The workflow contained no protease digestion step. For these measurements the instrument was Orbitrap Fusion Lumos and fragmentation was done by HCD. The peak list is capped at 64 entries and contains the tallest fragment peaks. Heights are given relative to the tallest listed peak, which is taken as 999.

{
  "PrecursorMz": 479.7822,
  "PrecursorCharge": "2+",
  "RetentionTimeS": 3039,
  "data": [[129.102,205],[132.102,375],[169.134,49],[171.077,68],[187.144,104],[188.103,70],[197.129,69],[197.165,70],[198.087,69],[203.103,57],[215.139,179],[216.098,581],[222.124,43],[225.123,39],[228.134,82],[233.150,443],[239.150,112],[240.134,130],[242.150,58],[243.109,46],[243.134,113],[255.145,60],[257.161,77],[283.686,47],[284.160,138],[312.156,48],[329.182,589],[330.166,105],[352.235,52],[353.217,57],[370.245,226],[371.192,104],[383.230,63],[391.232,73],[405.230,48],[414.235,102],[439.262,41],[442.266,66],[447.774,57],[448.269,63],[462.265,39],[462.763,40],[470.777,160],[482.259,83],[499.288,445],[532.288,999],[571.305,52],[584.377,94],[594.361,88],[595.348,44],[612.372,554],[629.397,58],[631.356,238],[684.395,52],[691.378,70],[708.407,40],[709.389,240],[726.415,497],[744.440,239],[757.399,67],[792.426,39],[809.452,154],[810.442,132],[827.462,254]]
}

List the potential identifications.
KQIEINTI
Conf.: confident
Could also be: none found

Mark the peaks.
132.102	y1
188.103	NT-28 internal
198.087	NT-18 internal
215.139	y2-18
216.098	NT internal
225.123	IE-18 internal
228.134	IN internal
233.150	y2
239.150	b2-18
240.134	b2-17
242.150	QI internal
243.134	IE internal
257.161	b2
329.182	y3-18
330.166	y3-17
352.235	b3-18
353.217	b3-17
370.245	b3
371.192	QIE internal
405.230	b7-18^2
414.235	b7^2
442.266	y4-18
470.777	parent-18^2
482.259	b4-17
499.288	b4
571.305	y5-18
584.377	a5
594.361	b5-18
595.348	b5-17
612.372	b5
684.395	y6-18
708.407	b6-18
709.389	b6-17
726.415	b6
809.452	b7-18
810.442	b7-17
827.462	b7

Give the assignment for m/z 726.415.
Ion: b6. m/z: 726.415. Corresponds to the first 6 residues (KQIEIN), charge 1+.

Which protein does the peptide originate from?
Glutathione synthetase (GSS, P48637), residues 141 to 148.